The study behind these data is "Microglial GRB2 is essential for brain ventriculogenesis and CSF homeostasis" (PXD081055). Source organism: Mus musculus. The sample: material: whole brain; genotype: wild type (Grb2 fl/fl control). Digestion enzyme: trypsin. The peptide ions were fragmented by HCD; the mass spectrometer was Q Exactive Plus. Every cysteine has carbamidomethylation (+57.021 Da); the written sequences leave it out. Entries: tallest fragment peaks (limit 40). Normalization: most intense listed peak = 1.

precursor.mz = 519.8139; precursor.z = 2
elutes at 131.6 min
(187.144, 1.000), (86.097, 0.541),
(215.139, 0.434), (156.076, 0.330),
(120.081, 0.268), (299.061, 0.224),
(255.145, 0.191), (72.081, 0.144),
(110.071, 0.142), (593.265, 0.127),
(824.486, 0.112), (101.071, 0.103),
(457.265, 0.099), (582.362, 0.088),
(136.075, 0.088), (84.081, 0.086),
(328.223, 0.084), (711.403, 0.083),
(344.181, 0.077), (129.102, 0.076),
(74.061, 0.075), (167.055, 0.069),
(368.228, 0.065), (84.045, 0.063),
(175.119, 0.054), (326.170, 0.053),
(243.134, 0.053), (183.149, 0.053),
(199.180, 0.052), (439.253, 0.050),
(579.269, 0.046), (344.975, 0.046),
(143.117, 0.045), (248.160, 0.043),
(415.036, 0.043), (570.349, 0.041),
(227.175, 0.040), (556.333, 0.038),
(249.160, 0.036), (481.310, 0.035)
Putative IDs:
- TLLETLLVH - very strong
Modifications: none | Chemical formula: C48H83N11O14 | Precursor error: +1.1 ppm | Intensity explained: 72% | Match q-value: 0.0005 | Species: Mus musculus | Stretches of unproven order: T1-L2
Explained peaks: 72.081 imm V | 74.061 a1 | 84.045 imm E-H2O | 86.097 imm L/I | 110.071 imm H | 156.076 y1 | 187.144 a2 | 199.180 int(LL-CO) | 215.139 b2 | 227.175 int(LL) | 243.134 int(LE) | 255.145 y2 | 326.170 int(LET-H2O) | 328.223 b3 | 344.181 int(LET) | 368.228 y3 | 439.253 b4-H2O | 457.265 b4 | 481.310 y4 | 582.362 y5 | 711.403 y6 | 824.486 y7